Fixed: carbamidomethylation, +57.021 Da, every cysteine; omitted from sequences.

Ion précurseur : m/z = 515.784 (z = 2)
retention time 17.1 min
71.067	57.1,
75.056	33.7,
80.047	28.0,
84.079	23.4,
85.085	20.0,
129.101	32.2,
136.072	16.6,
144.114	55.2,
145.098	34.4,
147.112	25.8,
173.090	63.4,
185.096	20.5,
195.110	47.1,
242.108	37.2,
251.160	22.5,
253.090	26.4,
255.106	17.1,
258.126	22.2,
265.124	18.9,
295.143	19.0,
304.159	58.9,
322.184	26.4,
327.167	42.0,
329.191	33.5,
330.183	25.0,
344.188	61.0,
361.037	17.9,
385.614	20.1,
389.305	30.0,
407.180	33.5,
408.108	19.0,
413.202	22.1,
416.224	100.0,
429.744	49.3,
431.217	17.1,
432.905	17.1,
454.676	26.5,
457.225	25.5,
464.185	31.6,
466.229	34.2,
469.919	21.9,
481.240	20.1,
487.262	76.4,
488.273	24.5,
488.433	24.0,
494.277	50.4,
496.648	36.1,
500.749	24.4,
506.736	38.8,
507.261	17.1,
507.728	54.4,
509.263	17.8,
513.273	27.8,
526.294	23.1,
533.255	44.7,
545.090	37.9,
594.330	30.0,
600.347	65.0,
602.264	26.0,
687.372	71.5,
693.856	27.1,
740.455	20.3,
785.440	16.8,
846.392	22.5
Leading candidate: TAK(+43.01)SIASPGR
Est. probability: 90%
Formula: C42H75N15O15
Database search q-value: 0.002
Precursor neutral mass: 1029.553 Da
Marked peaks:
416.224,y4+
487.262,y5+
687.372,y7+
600.347,y6+
173.090,b2+
344.188,b3+
429.744,y8++
327.167,b3-NH3+
145.098,a2+
329.191,y3+
526.294,b5-H2O+
507.261,precursor-NH3++
431.217,b4+

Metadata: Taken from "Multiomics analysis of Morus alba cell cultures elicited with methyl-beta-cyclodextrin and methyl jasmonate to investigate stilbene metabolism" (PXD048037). Sample origin: Morus alba. Sample conditions: material: suspension culture cells; extract: total protein, phenol extraction, tryptic digest. Peptides were generated by digestion with trypsin. Run on 6550 iFunnel Q-TOF LC/MS, fragmented with CID.